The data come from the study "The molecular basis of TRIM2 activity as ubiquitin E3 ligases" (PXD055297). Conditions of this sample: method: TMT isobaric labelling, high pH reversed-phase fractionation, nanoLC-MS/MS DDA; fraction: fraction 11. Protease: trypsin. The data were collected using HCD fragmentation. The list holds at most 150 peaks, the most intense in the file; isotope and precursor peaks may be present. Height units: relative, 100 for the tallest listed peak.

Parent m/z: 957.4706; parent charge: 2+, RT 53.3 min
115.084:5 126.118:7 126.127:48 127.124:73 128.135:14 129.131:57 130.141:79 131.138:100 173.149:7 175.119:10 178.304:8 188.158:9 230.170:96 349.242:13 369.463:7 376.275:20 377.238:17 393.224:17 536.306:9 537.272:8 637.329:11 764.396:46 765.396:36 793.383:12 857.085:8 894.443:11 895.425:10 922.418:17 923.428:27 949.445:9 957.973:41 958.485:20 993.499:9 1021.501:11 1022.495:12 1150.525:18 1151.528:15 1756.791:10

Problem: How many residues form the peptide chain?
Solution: It has 11 residues.

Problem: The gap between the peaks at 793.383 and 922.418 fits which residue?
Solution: Peak-to-peak difference 129.035; matches glutamate (E), residue mass 129.043.

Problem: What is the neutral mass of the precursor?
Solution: Neutral mass = 2 × (m/z − 1.00728) = 1912.927 Da.

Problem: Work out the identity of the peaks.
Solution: 376.28 -> y1, 536.31 -> y2, 764.40 -> y4, 377.24 -> b1, 537.27 -> b2, 793.38 -> b4, 922.42 -> b5, 1021.50 -> b6, 1150.53 -> b7, 349.24 -> a1, 637.33 -> a3, 993.50 -> a6, 230.17 -> tag ion, 126.12 -> reporter, 126.13 -> reporter, 127.12 -> reporter, 128.14 -> reporter, 129.13 -> reporter, 130.14 -> reporter, 131.14 -> reporter, 765.40 -> y4 M+1, 1151.53 -> b7 M+1

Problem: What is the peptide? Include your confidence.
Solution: (tmt)-FC(cam)QQEVEPMC(cam)K(tmt)
Match confidence: 0.99
Runners-up: none

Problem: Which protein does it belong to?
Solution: Ubiquitin thioesterase OTUB1 (OTUB1, Q96FW1, Homo sapiens), residues 203 to 213; number of other genes with the same peptide: 1.

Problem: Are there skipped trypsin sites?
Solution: It has none.